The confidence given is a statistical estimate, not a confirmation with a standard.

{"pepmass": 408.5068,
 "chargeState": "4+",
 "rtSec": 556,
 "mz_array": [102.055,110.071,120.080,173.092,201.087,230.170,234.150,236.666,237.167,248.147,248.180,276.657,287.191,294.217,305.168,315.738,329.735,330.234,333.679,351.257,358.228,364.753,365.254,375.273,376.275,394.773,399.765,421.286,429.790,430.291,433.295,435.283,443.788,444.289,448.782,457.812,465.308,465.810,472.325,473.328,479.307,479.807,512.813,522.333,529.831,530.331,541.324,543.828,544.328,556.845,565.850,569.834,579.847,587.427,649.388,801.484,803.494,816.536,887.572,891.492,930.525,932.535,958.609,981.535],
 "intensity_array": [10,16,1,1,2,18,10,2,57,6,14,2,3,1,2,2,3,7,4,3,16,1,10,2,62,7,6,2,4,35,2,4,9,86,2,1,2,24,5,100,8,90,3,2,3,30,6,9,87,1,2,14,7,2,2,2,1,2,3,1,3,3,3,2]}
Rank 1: (tmt)-K(tmt)AASAAEAPK(tmt)
Match confidence: almost certain, 99%
Other contenders: n/a
Mods: a TMT 6/10/11-plex tag on the N-terminus, a TMT 6/10/11-plex tag on K1 and a TMT 6/10/11-plex tag on K10; Chemical formula: C64[13C]12H130N15[15N]3O20; Intensity explained: 67%; Cleavages seen: 9 of 9; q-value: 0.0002; Source protein: Meiotic expression up-regulated protein 6 PH domain-containing protein (CTHT_0073550, G0SHV9); Position in protein: 392-401; Protein's organism: Chaetomium thermophilum; Observed mass: 1629.998 Da
Peak annotations: imm E (102.055) | AE-CO internal (173.092) | AE internal (201.087) | tag ion (230.170) | y2++ (237.167) | b1++ (294.217) | b2++ (329.735) | b3++ (365.254) | y1 (376.275) | b4-H2O++ (399.765) | b5-H2O++ (435.283) | b5++ (444.289) | y2 (473.328) | b6++ (479.807) | b7++ (544.328) | b8++ (579.847) | b1 (587.427) | b4 (816.536) | b5 (887.572) | b6 (958.609)

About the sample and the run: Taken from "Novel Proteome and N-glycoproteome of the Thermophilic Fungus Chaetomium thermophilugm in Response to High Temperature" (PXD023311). The origin of the sample is Thermochaetoides thermophila. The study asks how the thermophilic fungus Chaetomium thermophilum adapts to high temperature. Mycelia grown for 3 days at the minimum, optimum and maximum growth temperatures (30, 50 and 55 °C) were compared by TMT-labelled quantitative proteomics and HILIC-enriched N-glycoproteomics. The sample: strain: CGMCC 3.17990; material: mycelium; medium: CCM medium; time: 3 days growth; temperature: 30, 50 and 55 °C mixed in one TMT set; fraction: 10. Digestion of the proteins employed trypsin. Instrument = Q Exactive Plus; fragmentation = HCD.